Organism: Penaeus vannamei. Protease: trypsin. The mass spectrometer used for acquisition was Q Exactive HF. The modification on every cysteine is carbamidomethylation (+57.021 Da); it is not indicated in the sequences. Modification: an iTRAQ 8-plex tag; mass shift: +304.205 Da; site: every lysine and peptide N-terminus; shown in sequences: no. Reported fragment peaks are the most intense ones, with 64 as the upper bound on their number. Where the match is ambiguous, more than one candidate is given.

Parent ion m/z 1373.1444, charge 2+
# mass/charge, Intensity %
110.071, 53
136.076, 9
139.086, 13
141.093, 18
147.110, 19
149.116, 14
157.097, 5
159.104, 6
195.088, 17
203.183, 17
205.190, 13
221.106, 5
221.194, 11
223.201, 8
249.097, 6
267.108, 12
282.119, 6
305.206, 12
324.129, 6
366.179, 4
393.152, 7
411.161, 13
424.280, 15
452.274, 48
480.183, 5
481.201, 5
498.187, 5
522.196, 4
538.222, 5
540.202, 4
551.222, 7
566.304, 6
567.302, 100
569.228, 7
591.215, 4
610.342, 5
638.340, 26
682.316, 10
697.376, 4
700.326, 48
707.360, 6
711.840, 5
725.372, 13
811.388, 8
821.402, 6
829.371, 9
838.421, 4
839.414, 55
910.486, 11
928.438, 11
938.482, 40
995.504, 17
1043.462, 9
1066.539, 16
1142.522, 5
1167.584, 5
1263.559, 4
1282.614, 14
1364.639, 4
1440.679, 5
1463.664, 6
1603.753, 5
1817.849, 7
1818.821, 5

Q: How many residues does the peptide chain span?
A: Number of residues: 24.

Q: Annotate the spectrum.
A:
700.326  y7
829.371  y8
928.438  y9
1043.462  y10
1142.522  y11
1463.664  y14
452.274  b1
567.302  b2
638.340  b3
725.372  b4
839.414  b5
938.482  b6
995.504  b7
1066.539  b8
1167.584  b9
1282.614  b10
1440.679  b12
1603.753  b13
1817.849  b15
682.316  y7-H2O
707.360  b4-H2O
821.402  b5-H2O
1263.559  b22-NH3++
424.280  a1
610.342  a3
697.376  a4
910.486  a6
1364.639  prec-NH3++
157.097  VG internal
195.088  HG internal
249.097  EH-H2O internal
267.108  EH internal
282.119  HGS internal
324.129  EHG internal
411.161  EHGS internal
481.201  DVEH internal
110.071  immonium H
136.076  immonium Y

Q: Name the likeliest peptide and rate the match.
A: FDASNVGATDTGYVDVEHGSESAL (prob. 99%)

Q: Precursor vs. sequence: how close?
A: From the calculated m/z, 1373.1433, an error of +0.8 ppm follows.

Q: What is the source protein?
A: Cathepsin l (C7M84_007518, A0A423TC40), residues 310 to 333; the same sequence is also encoded elsewhere (other genes: 5).

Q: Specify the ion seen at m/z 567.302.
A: The ion at m/z 567.302 is b2, corresponding to the first 2 residues (FD), charge 1+.